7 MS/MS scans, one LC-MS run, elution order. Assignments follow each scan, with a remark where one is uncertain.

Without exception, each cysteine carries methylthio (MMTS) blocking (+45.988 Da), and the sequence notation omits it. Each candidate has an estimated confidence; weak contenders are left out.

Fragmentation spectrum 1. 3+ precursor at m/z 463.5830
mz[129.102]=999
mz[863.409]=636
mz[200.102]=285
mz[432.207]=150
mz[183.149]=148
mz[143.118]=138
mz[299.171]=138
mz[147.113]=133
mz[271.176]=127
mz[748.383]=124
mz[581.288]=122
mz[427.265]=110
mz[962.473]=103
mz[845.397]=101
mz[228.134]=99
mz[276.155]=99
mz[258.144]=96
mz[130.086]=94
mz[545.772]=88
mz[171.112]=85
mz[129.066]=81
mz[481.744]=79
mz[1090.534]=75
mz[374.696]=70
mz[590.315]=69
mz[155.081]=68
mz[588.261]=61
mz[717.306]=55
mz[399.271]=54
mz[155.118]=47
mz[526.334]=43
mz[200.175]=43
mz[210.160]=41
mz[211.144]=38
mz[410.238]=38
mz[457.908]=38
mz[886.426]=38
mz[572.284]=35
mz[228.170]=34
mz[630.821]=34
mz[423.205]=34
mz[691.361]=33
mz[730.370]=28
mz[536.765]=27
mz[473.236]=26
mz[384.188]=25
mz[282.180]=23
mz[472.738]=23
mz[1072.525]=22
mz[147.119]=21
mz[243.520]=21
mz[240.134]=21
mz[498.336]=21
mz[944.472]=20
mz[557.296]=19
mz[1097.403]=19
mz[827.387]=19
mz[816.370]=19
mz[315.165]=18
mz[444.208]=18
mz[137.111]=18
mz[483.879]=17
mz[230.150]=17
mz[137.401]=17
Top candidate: KVAQLEEDVMVK (possible, 60%)
Fragment annotation:
| m/z | ion |
|---|---|
| 129.102 | y1-H2O |
| 299.171 | internal VAQ |
| 147.113 | y1 |
| 581.288 | y10++ |
| 427.265 | b4 |
| 962.473 | y8 |
| 130.086 | y1-NH3 |
| 545.772 | y9++ |
| 481.744 | y8++ |
| 1090.534 | y9 |
| 399.271 | a4 |
| 200.175 | a2 |
| 210.160 | b2-H2O |
| 211.144 | b2-NH3 |
| 410.238 | b4-NH3 |
| 457.908 | p-NH3+++ |
| 572.284 | b10++ |
| 228.170 | b2 |
| 630.821 | y11++ |
| 536.765 | y9-H2O++ |
| 473.236 | y8-NH3++ |
| 282.180 | b3-NH3 |
| 472.738 | y8-H2O++ |
| 1072.525 | y9-H2O |
| 944.472 | y8-H2O |

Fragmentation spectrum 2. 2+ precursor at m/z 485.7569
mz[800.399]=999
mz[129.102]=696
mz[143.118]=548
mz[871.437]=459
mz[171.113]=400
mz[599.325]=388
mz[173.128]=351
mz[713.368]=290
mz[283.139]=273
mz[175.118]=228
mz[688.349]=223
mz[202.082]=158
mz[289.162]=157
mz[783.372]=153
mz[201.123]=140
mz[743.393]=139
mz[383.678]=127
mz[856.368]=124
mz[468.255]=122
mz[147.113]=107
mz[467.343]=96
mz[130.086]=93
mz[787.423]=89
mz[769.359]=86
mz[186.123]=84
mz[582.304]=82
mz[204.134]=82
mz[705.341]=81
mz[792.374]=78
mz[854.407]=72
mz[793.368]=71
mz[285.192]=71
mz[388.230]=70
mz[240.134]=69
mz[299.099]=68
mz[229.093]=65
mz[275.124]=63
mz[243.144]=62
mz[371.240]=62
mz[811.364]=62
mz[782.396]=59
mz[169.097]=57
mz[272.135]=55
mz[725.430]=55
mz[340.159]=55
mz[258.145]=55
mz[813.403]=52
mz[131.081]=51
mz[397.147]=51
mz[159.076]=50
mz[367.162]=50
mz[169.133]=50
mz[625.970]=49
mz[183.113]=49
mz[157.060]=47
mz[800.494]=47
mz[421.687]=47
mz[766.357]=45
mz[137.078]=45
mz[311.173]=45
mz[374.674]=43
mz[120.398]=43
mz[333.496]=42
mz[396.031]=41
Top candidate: VASNNPVNR (confident, 99%)
Elemental formula: C39H67N15O14
Fragment annotation:
| m/z | ion |
|---|---|
| 800.399 | y7 |
| 143.118 | a2 |
| 871.437 | y8 |
| 171.113 | b2 |
| 599.325 | y5 |
| 713.368 | y6 |
| 175.118 | y1 |
| 202.082 | internal SN |
| 289.162 | y2 |
| 783.372 | y7-NH3 |
| 468.255 | y4-NH3 |
| 582.304 | y5-NH3 |
| 854.407 | y8-NH3 |
| 388.230 | y3 |
| 240.134 | b3-H2O |
| 229.093 | internal NN |
| 243.144 | y4++ |
| 782.396 | y7-H2O |
| 272.135 | y2-NH3 |
| 258.145 | b3 |
| 131.081 | internal AS-CO |
| 159.076 | internal AS |
| 311.173 | internal NPV |

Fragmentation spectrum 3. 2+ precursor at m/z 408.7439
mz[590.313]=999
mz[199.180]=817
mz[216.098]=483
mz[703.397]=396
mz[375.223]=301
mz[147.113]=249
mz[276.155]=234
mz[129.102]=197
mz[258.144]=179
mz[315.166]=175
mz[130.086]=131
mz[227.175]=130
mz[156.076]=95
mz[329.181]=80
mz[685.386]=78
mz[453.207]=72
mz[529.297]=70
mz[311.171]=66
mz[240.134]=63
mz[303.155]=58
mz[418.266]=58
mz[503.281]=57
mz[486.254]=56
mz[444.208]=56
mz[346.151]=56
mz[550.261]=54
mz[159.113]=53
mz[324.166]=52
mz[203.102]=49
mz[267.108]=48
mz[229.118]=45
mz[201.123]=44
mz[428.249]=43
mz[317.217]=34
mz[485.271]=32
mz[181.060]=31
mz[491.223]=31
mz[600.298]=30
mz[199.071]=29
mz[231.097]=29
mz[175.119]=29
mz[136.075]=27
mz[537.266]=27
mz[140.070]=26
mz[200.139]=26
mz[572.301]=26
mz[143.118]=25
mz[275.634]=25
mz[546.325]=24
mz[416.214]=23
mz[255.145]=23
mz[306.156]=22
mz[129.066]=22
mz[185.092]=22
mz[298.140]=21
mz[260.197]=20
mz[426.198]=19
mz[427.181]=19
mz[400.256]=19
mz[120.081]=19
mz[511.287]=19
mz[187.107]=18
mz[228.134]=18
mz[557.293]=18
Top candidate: LLSQVEK (probable, 95%)
Elemental formula: C36H65N9O12
Fragment annotation:
| m/z | ion |
|---|---|
| 590.313 | y5 |
| 199.180 | a2 |
| 216.098 | internal SQ |
| 703.397 | y6 |
| 375.223 | y3 |
| 147.113 | y1 |
| 276.155 | y2 |
| 129.102 | y1-H2O |
| 258.144 | y2-H2O |
| 315.166 | internal SQV |
| 130.086 | y1-NH3 |
| 227.175 | b2 |
| 329.181 | internal LSQ |
| 685.386 | y6-H2O |
| 311.171 | internal LSQ-H2O |
| 503.281 | y4 |
| 486.254 | y4-NH3 |
| 444.208 | internal SQVE |
| 229.118 | internal VE |
| 201.123 | internal LS |
| 428.249 | internal LSQV |
| 485.271 | y4-H2O |
| 200.139 | internal QV-CO |
| 572.301 | y5-H2O |
| 228.134 | internal QV |
Probable co-eluting peptide: SVHEPMQTGLK/3 at m/z 409.54, with b2 187.107, y2 260.197, y3 317.217, b3 324.166, y4 418.266, b4 453.207, y5 546.325, b5 550.261

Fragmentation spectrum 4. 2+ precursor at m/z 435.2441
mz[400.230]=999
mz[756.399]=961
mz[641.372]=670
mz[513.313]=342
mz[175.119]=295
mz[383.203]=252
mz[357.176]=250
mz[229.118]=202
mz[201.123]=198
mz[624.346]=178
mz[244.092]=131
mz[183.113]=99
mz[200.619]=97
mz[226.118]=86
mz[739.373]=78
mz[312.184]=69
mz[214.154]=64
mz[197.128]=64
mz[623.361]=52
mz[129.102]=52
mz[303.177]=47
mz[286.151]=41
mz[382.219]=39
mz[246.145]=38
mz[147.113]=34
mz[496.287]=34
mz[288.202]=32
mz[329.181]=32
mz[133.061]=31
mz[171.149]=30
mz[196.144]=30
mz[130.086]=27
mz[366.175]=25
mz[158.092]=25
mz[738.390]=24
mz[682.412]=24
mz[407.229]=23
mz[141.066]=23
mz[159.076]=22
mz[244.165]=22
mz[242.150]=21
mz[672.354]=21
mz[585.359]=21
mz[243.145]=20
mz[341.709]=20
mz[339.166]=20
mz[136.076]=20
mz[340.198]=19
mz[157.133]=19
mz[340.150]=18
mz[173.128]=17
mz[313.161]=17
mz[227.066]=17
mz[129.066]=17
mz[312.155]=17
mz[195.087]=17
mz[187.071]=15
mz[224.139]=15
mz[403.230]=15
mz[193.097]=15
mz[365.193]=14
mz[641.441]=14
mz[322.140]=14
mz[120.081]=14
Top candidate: IDQIPQR (likely, 75%)
Fragment annotation:
| m/z | ion |
|---|---|
| 400.230 | y3 |
| 756.399 | y6 |
| 641.372 | y5 |
| 513.313 | y4 |
| 175.119 | y1 |
| 383.203 | y3-NH3 |
| 357.176 | b3 |
| 229.118 | b2 |
| 201.123 | a2 |
| 624.346 | y5-NH3 |
| 244.092 | internal DQ |
| 226.118 | internal PQ |
| 739.373 | y6-NH3 |
| 214.154 | internal QI-CO |
| 303.177 | y2 |
| 286.151 | y2-NH3 |
| 382.219 | y3-H2O |
| 496.287 | y4-NH3 |
| 329.181 | a3 |
| 158.092 | y1-NH3 |
| 738.390 | y6-H2O |
| 242.150 | internal QI |
| 339.166 | b3-H2O |
| 340.150 | b3-NH3 |

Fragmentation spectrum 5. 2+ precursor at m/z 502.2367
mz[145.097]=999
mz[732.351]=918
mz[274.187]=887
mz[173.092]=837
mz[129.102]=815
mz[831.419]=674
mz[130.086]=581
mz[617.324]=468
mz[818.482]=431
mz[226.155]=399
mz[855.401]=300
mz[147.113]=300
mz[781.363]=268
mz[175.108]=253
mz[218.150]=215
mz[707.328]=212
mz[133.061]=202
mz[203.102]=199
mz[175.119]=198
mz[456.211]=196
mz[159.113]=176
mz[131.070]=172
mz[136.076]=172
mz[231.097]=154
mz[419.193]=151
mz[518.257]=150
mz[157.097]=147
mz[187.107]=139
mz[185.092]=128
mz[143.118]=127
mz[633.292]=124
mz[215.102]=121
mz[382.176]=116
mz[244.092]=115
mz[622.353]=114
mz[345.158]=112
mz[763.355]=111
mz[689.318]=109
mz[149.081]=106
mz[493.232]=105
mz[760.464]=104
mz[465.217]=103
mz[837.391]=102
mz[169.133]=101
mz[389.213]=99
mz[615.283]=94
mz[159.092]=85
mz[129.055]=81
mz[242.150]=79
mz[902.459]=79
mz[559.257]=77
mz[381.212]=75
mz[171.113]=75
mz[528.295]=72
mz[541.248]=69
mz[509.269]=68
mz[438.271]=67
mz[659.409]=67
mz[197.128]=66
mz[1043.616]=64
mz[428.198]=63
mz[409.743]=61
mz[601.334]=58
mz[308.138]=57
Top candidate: unassigned
Some peaks fit a peptide that may have been co-isolated: TAVDVEDVR/2 at m/z 502.26, with b2 173.092, y1 175.119, y2 274.187, y3 389.213, y4 518.257, y5 617.324, y6 732.351, y7 831.419, y8 902.459

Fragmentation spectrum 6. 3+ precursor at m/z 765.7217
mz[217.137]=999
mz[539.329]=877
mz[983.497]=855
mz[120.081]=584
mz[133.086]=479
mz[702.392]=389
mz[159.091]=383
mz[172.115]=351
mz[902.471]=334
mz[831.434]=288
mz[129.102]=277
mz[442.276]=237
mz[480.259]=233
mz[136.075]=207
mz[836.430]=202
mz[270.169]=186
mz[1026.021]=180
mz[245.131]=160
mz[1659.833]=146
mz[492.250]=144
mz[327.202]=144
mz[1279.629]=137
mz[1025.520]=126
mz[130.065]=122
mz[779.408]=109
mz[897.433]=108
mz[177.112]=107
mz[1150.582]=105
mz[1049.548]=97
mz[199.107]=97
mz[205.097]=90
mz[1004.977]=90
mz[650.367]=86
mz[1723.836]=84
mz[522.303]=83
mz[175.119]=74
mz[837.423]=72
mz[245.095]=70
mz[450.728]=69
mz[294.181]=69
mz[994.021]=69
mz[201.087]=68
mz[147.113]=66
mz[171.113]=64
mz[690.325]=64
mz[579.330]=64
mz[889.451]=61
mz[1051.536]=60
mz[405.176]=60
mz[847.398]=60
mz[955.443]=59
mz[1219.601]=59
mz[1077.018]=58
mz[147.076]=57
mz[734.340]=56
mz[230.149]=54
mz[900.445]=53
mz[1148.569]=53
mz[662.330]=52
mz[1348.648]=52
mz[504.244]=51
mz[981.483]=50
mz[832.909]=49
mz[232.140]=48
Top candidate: unknown

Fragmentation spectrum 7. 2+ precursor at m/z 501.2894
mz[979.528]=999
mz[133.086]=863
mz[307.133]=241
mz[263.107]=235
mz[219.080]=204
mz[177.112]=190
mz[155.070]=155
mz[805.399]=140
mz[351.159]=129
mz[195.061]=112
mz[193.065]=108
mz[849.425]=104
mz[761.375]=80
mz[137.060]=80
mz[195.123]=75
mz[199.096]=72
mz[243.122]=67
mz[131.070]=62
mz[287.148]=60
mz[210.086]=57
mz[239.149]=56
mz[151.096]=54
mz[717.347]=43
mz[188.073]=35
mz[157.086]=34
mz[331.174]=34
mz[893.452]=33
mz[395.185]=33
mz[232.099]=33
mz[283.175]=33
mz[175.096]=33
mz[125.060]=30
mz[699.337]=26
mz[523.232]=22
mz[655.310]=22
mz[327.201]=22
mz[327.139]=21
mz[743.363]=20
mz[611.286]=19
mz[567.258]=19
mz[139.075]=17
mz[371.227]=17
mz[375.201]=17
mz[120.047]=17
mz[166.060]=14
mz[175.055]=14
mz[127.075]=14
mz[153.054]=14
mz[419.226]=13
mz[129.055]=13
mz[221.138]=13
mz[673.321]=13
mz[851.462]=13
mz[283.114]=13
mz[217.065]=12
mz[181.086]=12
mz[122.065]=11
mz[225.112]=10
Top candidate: unknown

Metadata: The sample is from Marchantia polymorpha. The proteins had been digested by trypsin. The measurements used Orbitrap Exploris 480 as the mass spectrometer and HCD for fragmentation.